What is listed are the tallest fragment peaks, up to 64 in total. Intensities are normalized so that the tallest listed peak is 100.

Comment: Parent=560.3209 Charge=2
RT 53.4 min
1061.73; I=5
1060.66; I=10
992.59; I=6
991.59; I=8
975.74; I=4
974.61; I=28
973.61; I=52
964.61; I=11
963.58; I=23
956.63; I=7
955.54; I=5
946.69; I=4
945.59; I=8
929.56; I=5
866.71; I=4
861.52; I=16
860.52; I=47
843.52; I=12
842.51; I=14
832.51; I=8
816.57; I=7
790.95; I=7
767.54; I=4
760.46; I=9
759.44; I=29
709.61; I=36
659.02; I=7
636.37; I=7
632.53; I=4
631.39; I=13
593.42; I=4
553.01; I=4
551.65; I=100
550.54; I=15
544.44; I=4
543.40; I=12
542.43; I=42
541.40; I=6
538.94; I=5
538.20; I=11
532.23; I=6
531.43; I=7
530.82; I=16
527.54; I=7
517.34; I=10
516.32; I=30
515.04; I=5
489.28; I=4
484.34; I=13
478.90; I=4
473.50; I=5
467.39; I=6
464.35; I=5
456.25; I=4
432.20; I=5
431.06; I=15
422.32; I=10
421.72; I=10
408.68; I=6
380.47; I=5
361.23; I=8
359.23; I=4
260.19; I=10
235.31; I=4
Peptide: RPVMFQTLK 0.99
Theoretical neutral mass: 1118.6270 Da
Error: +0.2 ppm
Intensity explained: 53%
Bonds covered: 7 of 8
Protein match: Aspartate--tRNA(Asp/Asn) ligase (aspS, A0A7V9Z3Y5)
Position in protein: 136-144
Neutral mass: 1118.627 Da
Residues whose order the peaks leave open: P2-V3
Matched peaks: 260.19 y2 +LK, 361.23 y3 +T, 489.28 y4 +Q, 636.37 y5 +F, 767.54 y6 +M, 963.58 y8 +PV, 484.34 b4, 631.39 b5 +F, 759.44 b6 +Q, 860.52 b7 +T, 431.06 b7^2, 973.61 b8 +L, 842.51 b7-H2O, 955.54 b8-H2O, 956.63 b8-NH3, 832.51 a7, 551.65 precursor-H2O^2, 632.53 b5 M+1, 760.46 b6 M+1, 861.52 b7 M+1, 964.61 y8 M+1, 974.61 b8 M+1

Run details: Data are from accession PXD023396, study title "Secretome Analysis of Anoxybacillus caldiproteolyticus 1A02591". Material from Thermaerobacillus caldiproteolyticus was analysed. Secreted proteases of a thermophilic deep-sea hydrothermal vent bacterium were surveyed to understand its role in organic nitrogen degradation. The strain was grown in casein medium and the culture supernatant proteome was analysed in a single run. Experimental condition: strain: 1A02591; material: culture supernatant (secretome); medium: casein medium (0.3% casein, 0.2% yeast extract, artificial seawater, pH 7.5); time: 12 h growth at 55°C; extract: TCA/acetone precipitated proteins, trypsin digest; genome: JAEILW000000000. Proteins were cut into peptides with trypsin. Mass spectrometer: LTQ Orbitrap Elite. Fragmentation method: CID. Fragments were measured at unit resolution, so match them within 0.5 m/z.